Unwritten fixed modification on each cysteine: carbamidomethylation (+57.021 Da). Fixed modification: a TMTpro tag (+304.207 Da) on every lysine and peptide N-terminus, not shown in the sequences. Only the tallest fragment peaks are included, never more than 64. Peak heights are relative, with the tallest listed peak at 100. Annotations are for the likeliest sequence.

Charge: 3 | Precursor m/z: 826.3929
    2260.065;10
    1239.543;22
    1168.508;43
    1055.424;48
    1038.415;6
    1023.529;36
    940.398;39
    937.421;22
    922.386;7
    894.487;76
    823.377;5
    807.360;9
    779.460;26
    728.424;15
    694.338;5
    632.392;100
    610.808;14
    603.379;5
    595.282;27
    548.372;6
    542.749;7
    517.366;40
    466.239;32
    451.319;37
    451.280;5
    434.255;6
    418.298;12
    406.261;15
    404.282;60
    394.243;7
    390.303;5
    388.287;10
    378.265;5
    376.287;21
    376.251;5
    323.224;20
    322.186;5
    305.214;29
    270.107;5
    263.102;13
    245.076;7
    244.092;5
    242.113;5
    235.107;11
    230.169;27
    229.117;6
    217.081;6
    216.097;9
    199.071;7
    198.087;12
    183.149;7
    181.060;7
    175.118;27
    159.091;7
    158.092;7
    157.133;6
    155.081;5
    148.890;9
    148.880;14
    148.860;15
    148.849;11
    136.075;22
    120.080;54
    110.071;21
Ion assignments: 120.080 = imm. F, 158.092 = y1-NH3+, 175.118 = y1+, 198.087 = int NT-H2O, 199.071 = int DT-H2O, 216.097 = int NT, 217.081 = int DT, 229.117 = int ID, 235.107 = int SF, 244.092 = int EN, 245.076 = int DE, 263.102 = int DF, 305.214 = tag ion, 322.186 = y2+, 376.287 = a1+, 404.282 = b1+, 466.239 = y4+, 517.366 = b2+, 595.282 = y5+, 632.392 = b3+, 779.460 = b4+, 807.360 = y7-H2O+, 894.487 = b5+, 922.386 = y8-H2O+, 940.398 = y8+, 1023.529 = b6+, 1055.424 = y9+, 1168.508 = y10+, 1239.543 = y11+
Peptide call: VIDFDENTALDDTEEGSFR
Confidence: 0.99
PTMs: only the fixed ones; Theoretical neutral mass: 2476.1566 Da; Mass error: +0.1 ppm; Intensity explained: 67%; Cleavages seen: 14 of 18; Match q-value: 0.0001; Protein match: Reticulocalbin-2 (Rcn2, Q8BP92); Location: 133-151; Organism: Mus musculus; Stretches of unproven order: N7-T8, D12-E14, G16-S17

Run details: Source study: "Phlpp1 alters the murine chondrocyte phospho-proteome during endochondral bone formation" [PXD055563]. Biological source: Mus musculus. The sample: material: chondrocytes; extract: total protein (unenriched); fraction: 11. Digestion protease: trypsin. Acquired on Orbitrap Fusion Lumos.